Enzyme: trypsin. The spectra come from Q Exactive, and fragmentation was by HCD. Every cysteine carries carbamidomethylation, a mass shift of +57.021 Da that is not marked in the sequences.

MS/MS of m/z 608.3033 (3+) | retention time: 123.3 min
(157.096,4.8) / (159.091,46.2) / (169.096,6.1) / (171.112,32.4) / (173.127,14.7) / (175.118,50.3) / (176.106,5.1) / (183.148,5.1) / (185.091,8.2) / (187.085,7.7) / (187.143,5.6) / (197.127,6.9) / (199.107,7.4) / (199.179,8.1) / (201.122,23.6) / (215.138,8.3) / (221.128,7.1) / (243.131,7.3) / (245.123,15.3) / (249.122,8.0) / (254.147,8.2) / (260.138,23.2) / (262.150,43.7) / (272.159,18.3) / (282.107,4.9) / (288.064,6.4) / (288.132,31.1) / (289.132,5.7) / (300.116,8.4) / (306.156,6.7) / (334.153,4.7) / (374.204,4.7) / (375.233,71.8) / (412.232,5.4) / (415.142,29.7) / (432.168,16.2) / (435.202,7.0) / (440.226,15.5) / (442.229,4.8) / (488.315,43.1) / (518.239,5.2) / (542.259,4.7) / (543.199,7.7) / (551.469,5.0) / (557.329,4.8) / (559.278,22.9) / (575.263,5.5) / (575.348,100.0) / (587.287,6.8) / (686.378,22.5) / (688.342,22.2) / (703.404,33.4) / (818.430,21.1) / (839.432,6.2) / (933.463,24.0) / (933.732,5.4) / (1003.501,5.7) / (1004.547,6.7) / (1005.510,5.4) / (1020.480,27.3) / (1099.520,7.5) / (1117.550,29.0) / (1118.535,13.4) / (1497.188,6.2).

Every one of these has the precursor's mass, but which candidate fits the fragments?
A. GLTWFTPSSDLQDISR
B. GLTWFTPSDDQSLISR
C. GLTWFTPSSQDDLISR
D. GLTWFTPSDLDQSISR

It's B: GLTWFTPSDDQSLISR.

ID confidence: 99%
Ion assignments: y5 575.348 | y3 375.233 | y1 175.118 | imm(W) 159.091 | y2 262.150 | y4 488.315 | y6 703.404 | b2 171.112 | internal-TW 288.132 | internal-PSDD 415.142 | y10 1117.550 | y9 1020.480 | y8 933.463 | internal-SL 201.122 | internal-TW-CO 260.138 | y10++ 559.278 | y6-NH3 686.378 | b6-H2O 688.342 | y7 818.430 | b3 272.159 | b4-H2O 440.226 | y2-NH3 245.123 | internal-SL-CO 173.127 | internal-PSD 300.116 | internal-LT 215.138 | internal-PS 185.091 | b3-H2O 254.147 | internal-FT 249.122 | internal-PSDDQ 543.199 | y10-H2O 1099.520 | internal-TP 199.107 | internal-FT-CO 221.128 | internal-TWF 435.202 | internal-LT-H2O 197.127 | b5-H2O 587.287 | internal-WF-CO 306.156 | internal-LT-CO 187.143 | internal-PSD-H2O 282.107 | internal-PS-CO 157.096 | y5-H2O 557.329 | internal-WF 334.153